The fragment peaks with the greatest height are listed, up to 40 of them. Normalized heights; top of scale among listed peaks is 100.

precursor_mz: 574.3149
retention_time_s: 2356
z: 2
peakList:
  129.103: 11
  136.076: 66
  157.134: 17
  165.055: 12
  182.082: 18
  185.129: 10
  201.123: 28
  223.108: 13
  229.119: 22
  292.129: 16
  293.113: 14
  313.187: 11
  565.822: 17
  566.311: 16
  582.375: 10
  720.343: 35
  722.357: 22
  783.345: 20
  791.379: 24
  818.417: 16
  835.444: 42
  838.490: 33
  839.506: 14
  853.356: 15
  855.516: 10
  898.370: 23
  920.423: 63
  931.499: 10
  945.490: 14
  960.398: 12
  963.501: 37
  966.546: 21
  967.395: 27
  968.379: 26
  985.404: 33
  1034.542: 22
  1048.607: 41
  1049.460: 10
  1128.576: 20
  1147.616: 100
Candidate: LAQIRQQQY [confident]
Molecular formula: C50H82N16O15
Calculated mass: 1146.6146 Da
Error: +0.6 ppm
Explained intensity: 47%
Backbone bonds with an ion: 7 of 8
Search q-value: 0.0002
Order not shown by the fragments: none
Assignments:
immonium Y	136.076
a2	157.134
y1	182.082
b2	185.129
y2-H2O	292.129
y2-NH3	293.113
b3	313.187
b5	582.375
y5	722.357
y6-NH3	818.417
y6	835.444
b7	838.490
y7	963.501
b8	966.546
y8	1034.542
parent	1147.616
Probable co-eluting peptide: YSDMREANY [z=2] - y6 783.345, b7 853.356, y7 898.370, b8 967.395, y8 985.404

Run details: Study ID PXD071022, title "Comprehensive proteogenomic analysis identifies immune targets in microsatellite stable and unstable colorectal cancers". The sample material stems from Homo sapiens. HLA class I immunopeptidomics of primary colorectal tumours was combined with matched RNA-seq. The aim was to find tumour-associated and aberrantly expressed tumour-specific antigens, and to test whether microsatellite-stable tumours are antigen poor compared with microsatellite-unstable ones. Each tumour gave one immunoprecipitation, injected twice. Sample conditions: material: primary tumor tissue (colon); clinical group: colorectal signet ring cell carcinoma; extract: HLA class I peptides (W6/32 immunoprecipitation). Undigested sample; no protease applied. Instrument for these spectra: Orbitrap Ascend.